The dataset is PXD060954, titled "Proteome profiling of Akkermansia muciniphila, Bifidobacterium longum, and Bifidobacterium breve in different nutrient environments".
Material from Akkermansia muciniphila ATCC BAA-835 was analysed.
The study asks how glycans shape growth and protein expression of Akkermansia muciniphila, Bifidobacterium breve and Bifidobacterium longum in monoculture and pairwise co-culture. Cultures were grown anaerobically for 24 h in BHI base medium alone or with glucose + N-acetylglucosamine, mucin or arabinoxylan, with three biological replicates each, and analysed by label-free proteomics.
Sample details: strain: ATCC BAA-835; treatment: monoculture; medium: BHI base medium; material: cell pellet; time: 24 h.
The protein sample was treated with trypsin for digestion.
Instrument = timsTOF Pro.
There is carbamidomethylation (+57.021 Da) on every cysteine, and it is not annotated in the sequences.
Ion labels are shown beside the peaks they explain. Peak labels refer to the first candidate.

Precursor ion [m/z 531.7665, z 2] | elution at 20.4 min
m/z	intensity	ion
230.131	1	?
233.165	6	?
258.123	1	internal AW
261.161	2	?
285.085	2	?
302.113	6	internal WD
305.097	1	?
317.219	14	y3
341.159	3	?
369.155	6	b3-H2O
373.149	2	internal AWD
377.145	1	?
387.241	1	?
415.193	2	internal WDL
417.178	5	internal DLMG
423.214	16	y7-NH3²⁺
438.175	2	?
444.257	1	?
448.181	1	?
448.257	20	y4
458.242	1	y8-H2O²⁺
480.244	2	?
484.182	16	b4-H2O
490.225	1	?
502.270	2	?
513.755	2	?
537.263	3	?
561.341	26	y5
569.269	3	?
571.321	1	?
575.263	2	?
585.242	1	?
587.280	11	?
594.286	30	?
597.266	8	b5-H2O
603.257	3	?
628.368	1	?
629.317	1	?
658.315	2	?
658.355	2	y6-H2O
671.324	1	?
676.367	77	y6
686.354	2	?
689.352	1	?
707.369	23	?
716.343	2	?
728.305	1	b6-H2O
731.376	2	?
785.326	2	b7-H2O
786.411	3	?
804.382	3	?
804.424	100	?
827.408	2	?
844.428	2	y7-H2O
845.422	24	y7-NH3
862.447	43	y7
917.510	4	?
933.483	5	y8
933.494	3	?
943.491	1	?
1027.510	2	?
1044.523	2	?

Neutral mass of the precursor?
Computed: 1061.518 Da. Method: (m/z − 1.00728) × 2.

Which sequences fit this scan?
EAWDLMGIK, very strong